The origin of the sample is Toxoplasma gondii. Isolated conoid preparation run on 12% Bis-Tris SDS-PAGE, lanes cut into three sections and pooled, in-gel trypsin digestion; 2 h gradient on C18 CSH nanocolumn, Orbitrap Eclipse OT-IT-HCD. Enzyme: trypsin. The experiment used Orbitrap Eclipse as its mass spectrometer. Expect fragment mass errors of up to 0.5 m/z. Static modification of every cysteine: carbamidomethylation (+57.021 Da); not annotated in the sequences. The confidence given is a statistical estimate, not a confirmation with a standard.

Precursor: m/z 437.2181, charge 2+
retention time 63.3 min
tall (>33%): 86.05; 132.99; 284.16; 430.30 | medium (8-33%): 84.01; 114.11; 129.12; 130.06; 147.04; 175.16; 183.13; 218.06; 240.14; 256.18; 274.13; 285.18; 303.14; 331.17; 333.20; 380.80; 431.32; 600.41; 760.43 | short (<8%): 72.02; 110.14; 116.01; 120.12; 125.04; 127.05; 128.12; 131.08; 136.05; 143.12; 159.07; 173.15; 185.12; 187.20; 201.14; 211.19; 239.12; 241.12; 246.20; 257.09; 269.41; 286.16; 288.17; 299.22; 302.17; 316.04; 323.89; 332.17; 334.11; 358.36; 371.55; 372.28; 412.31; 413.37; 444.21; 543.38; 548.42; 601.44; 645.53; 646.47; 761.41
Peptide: [Acetyl]-ACGIPWK
Est. probability: 0.99
Modified residues: acetylation on the N-terminus
Molecular formula: C40H60N10O10S
Bond coverage: 6 of 6
Protein match: Doublecortin domain-containing protein (TGME49_256030, A0A125YHL5)
Organism: Toxoplasma gondii
Residues the ladder does not order: none
Matched peaks:
y3 430.30
y3 13C 431.32
b2-H2O 256.18
b3 331.17
y2 333.20
y5 600.41
b1 114.11
y1-NH3 130.06
y1 147.04
y1-H2O 129.12
y6^2 380.80
y6 760.43
b2 274.13
a3 303.14
Imm-W 159.07
y5 13C 601.44
y4 543.38
y6 13C 761.41
b4 444.21
y3-H2O 412.31
a2 246.20